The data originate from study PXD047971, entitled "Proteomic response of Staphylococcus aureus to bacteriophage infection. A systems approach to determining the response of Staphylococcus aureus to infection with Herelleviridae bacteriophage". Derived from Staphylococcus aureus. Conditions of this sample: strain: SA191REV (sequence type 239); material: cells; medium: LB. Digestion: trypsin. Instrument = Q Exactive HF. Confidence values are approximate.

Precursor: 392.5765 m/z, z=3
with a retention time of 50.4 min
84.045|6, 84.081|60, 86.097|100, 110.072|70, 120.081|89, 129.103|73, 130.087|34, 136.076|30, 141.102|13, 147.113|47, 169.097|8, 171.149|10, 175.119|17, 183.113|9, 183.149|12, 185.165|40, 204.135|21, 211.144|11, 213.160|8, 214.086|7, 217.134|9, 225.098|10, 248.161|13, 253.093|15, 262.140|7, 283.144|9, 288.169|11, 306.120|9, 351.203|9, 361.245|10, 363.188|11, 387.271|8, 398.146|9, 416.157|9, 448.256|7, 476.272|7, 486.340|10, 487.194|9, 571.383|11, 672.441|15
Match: LVPASHPILTK
Probability: 0.99
Modified residues: none | Chemical formula: C55H94N14O14 | Calculated monoisotopic mass: 1174.7074 Da | Cleavages seen: 5 of 10 | Taxon: Staphylococcus aureus
Peaks accounted for:
84.08 → imm(K-17)
86.10 → imm(L/I)
110.07 → imm(H)
129.10 → y1-18
130.09 → y1-17
147.11 → y1
185.17 → a2
213.16 → b2
248.16 → y2
361.25 → y3
571.38 → y5
Probable second peptide in the scan: HDYALKPFGK, charge 3, m/z 392.54; its peaks: y2 204.14, b2 253.09, y3 351.20, b3 416.16, y4 448.26, b4 487.19